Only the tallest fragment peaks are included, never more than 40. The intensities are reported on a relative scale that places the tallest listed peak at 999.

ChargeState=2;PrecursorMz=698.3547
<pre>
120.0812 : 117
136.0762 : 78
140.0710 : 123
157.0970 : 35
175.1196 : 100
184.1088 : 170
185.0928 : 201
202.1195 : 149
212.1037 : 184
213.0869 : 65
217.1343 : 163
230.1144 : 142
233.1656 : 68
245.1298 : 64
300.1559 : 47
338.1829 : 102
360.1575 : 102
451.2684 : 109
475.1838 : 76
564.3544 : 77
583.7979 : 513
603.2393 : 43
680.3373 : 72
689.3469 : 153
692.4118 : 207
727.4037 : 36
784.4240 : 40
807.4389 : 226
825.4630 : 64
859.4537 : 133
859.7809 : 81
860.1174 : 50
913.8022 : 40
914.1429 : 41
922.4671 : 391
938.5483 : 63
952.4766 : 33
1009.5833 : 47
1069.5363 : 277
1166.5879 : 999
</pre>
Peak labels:
120.0812 imm F
136.0762 imm Y
175.1196 y1
202.1195 a2
212.1037 b2-H2O
213.0869 b2-NH3
217.1343 internal-PF-CO
230.1144 b2
245.1298 internal-PF
338.1829 y2
360.1575 internal-PFD
451.2684 y3
475.1838 internal-PFDD
564.3544 y4
583.7979 y9²⁺
603.2393 internal-PFDDQ
689.3469 precursor-H2O²⁺
692.4118 y5
807.4389 y6
922.4671 y7
1069.5363 y8
1166.5879 y9
Leading candidate: QTPFDDQLLYR (confidence 99%)
Modifications: none
Theoretical neutral mass: 1394.6830 Da
Bond coverage: 9 of 10
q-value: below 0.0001
Protein match: Uncharacterized protein (DVU_2652, Q728F1)
Protein positions: 69-79
Order taken from the database: Q1-T2

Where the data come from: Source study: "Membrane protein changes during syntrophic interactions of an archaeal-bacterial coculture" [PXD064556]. The study's record names Nitratidesulfovibrio vulgaris str. Hildenborough and Methanococcus maripaludis S2. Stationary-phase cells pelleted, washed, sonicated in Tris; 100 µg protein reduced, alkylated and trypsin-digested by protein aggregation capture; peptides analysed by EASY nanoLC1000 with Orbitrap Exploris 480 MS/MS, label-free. The sample: material: whole cells; medium: CCMA medium, anaerobic, 37 °C; time: stationary phase. Protein cleavage by trypsin. Instrument and fragmentation method: Orbitrap Exploris 480, HCD.